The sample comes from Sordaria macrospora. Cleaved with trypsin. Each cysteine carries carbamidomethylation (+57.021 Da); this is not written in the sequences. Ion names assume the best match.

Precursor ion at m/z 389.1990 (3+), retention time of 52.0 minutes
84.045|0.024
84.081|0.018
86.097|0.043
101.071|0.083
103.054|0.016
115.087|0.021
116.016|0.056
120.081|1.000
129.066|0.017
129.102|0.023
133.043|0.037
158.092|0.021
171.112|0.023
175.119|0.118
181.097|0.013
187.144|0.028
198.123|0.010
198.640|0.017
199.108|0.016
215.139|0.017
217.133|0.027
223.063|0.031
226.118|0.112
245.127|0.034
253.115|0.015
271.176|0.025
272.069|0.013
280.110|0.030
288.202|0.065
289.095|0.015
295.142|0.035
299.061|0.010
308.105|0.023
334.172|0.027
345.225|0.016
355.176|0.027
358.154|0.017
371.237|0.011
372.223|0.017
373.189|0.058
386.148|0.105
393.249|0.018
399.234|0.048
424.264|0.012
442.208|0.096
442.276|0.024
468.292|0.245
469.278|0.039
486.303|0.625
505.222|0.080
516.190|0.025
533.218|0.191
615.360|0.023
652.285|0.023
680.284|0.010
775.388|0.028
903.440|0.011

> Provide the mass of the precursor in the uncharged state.
1164.575 Da; that is (m/z − 1.00728) times 3.

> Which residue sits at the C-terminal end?
The residue is arginine (R).

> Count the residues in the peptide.
Length: 9 residues.

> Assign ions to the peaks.
y1 +R 175.12
y2 +I 288.20
y4 +PT 486.30
b2 +FP 245.13
b3 +Q 373.19
b4 +C 533.22
b5 +F 680.28
y1-NH3 158.09
y2-NH3 271.18
y3-H2O 371.24
y3-NH3 372.22
y4-H2O 468.29
y4-NH3 469.28
y5-H2O 615.36
y6-H2O 775.39
y7-H2O 903.44
b3-H2O 355.18
b4-NH3 516.19
a2 217.13
a4 505.22
internal-PT-CO 171.11
internal-PT-H2O 181.10
internal-TI-CO 187.14
internal-PQ-CO 198.12
internal-PT 199.11
internal-TI 215.14
internal-PQ 226.12
internal-CF-CO 280.11
internal-QC 289.10
internal-CF 308.11
internal-PQC 386.15
immonium Q-NH3 84.05
immonium L/I 86.10
immonium Q 101.07
immonium F 120.08
immonium C(cam) 133.04

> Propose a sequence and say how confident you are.
FPQCFPTIR
How sure: 99%